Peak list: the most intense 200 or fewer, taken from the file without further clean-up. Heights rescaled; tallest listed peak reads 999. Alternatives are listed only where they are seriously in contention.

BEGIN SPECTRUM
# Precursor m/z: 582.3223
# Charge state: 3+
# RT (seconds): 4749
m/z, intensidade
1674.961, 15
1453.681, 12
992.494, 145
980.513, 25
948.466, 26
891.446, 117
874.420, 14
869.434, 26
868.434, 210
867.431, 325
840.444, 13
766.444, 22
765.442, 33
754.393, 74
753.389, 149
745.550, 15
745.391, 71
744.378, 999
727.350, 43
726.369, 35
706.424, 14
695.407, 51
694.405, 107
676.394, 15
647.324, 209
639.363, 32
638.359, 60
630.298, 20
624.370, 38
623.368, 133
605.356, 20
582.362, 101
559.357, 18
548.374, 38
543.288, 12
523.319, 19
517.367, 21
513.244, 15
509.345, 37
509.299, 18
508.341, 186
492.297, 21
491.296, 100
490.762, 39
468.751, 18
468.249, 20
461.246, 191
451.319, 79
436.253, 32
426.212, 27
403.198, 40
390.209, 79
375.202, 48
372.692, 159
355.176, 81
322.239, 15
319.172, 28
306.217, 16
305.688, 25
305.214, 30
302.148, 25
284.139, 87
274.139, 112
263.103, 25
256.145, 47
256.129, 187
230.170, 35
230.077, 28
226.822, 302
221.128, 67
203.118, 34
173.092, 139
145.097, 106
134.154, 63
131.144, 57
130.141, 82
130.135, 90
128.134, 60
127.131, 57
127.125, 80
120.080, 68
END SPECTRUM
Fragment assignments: 120.080 (imm(F)), 127.125 (reporter), 127.131 (reporter), 128.134 (reporter), 130.135 (reporter), 130.141 (reporter), 131.144 (reporter), 134.154 (reporter), 305.214 (cleaved tag), 451.319 (y1), 491.296 (b1), 492.297 (b1 iso1), 508.341 (y2), 509.345 (y2 iso1), 605.356 (y3-H2O), 623.368 (y3), 624.370 (y3 iso1), 638.359 (b2), 639.363 (b2 iso1), 676.394 (y4-H2O), 694.405 (y4), 695.407 (y4 iso1), 753.389 (b3), 754.393 (b3 iso1), 765.442 (y5), 766.444 (y5 iso1), 867.431 (b4), 868.434 (b4 iso1), 869.434 (b4 iso2), 980.513 (b5)
Peptide: (tmtpro)-WFDNLAAN(deam)GK(tmtpro)
Match probability: 99%
Next best: none found
Modified residues: a TMTpro tag on the N-terminus, deamidation on N8 and a TMTpro tag on K10
Mass error: +0.5 ppm
Matched intensity: 37%
Bonds covered: 9 of 9
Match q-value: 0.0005
Neutral mass: 1743.945 Da
Stretches of unproven order: none

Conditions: The peptides result from digestion with trypsin. For these measurements the instrument was Orbitrap Fusion Lumos.